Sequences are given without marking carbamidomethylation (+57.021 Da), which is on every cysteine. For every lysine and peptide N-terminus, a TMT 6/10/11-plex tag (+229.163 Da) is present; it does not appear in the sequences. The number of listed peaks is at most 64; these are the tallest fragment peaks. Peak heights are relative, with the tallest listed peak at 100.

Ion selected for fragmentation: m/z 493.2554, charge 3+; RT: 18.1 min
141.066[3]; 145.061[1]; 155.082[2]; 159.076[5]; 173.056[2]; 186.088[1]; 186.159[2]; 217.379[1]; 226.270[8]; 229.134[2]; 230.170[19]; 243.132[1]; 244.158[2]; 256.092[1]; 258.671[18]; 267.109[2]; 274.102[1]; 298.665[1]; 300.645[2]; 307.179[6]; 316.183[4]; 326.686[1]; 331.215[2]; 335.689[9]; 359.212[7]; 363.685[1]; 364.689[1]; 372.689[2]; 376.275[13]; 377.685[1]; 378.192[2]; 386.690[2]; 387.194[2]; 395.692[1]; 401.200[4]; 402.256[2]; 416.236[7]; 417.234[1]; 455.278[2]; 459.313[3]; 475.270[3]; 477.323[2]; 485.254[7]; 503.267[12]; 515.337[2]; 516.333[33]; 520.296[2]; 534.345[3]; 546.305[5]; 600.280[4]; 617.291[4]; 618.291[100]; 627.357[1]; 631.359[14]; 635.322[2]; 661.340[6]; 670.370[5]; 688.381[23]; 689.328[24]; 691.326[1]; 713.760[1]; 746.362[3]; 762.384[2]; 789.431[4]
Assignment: no confident match
Neutral mass: 1476.744 Da

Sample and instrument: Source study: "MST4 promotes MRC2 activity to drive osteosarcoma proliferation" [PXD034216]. Species sampled: Homo sapiens. Conditions of this sample: strain: SaOS-2; material: osteosarcoma cells; tmt mix: MST4 overexpression and empty vector control, three replicates each. The protein sample was treated with trypsin for digestion. MS2 spectra: HCD, acquired on Orbitrap Fusion.